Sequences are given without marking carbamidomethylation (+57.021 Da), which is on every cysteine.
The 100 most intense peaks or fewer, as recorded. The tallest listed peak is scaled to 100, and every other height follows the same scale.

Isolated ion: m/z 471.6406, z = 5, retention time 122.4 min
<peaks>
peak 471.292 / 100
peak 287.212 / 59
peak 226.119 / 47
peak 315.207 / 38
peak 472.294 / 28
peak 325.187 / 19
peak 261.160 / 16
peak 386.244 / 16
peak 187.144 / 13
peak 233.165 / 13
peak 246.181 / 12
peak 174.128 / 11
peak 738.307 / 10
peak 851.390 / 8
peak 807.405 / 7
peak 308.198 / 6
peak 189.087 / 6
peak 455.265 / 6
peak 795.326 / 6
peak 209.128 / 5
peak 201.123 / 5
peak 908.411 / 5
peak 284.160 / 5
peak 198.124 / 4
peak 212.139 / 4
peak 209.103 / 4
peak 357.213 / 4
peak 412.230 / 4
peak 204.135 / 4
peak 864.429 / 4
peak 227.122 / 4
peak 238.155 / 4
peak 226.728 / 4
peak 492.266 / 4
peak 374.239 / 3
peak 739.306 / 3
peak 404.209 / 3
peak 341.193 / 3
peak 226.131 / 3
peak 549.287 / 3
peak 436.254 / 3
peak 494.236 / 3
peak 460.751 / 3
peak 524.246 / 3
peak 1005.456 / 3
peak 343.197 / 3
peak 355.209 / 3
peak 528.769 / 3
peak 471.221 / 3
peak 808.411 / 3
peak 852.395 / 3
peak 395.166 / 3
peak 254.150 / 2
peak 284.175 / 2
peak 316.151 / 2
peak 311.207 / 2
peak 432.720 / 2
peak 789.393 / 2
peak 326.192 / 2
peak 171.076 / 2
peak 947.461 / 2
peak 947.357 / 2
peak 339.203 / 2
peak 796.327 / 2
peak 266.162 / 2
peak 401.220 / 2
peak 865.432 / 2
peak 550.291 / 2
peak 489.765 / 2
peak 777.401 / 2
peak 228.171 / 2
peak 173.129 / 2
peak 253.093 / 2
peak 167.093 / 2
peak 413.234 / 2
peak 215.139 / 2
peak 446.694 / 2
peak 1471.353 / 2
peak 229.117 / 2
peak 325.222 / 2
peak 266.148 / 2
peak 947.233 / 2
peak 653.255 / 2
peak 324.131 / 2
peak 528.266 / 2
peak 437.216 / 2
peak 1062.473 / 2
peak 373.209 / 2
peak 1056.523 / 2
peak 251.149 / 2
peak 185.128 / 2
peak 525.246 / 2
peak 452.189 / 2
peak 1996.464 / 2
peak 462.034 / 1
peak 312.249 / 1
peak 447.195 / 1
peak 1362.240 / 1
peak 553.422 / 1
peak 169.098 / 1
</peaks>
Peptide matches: none found
Neutral mass: 2353.167 Da

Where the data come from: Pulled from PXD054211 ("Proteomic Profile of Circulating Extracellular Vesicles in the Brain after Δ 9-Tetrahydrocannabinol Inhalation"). Species: Rattus norvegicus. The sample: strain: Wistar; material: cerebrospinal fluid extracellular vesicles; extract: size-exclusion EV isolation, RIPA lysis, tryptic digest. Peptides were generated by digestion with trypsin. Instrument: Q Exactive HF-X.